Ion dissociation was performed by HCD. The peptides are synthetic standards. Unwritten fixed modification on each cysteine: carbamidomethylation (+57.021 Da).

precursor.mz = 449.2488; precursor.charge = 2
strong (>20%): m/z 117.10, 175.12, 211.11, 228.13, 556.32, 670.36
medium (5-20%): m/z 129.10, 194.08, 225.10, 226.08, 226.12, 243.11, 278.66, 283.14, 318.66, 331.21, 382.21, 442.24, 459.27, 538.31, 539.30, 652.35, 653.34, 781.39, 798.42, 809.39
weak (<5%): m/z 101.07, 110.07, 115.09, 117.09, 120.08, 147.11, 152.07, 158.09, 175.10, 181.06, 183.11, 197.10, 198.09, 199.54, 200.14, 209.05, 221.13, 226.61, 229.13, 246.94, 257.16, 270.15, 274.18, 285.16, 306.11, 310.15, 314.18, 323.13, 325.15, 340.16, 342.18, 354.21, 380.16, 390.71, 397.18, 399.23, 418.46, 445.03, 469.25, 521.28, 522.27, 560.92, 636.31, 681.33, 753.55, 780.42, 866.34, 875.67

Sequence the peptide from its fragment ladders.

The 2+ precursor at m/z 449.2488 corresponds to a neutral mass of 896.483 Da.

Take water plus a proton (19.018) as the start and read the y series from the C-terminus:
y1 175.12: +156.10 = R
y2 274.18: +99.06 = V
y3 331.21: +57.03 = G
y4 459.27: +128.06 = Q
y5 556.32: +97.05 = P
y6 670.36: +114.04 = N
y7 798.42: +128.06 = Q
Final y -> MH+: 99.07 = V

b series, N-terminal residue first, counted from a proton (1.007):
b2 228.13: +227.12 = a gap (could be A + R, or L/I + N, or Q + V, in either order)
b3 342.18: +114.05 = N

The sequence assigned to this spectrum is VQNPQGVR, and its computed mass is 896.483 Da.

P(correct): 99%
Interpreted peaks:
ion	m/z
Q immonium	101.07
y1-NH3	158.09
y1	175.12
a2	200.14
b2-NH3	211.11
PQ internal	226.12
b2	228.13
QN internal	243.11
y2-NH3	257.16
y5-NH3++	270.15
y2	274.18
y5++	278.66
PQG internal	283.14
QGV internal	285.16
a3	314.18
b3-NH3	325.15
y3	331.21
QNP internal	340.16
b3	342.18
PQGV internal	382.21
NPQG internal	397.18
y4-NH3	442.24
y4	459.27
y5-NH3	539.30
y5	556.32
y6-NH3	653.34
y6	670.36
y7-NH3	781.39
y7	798.42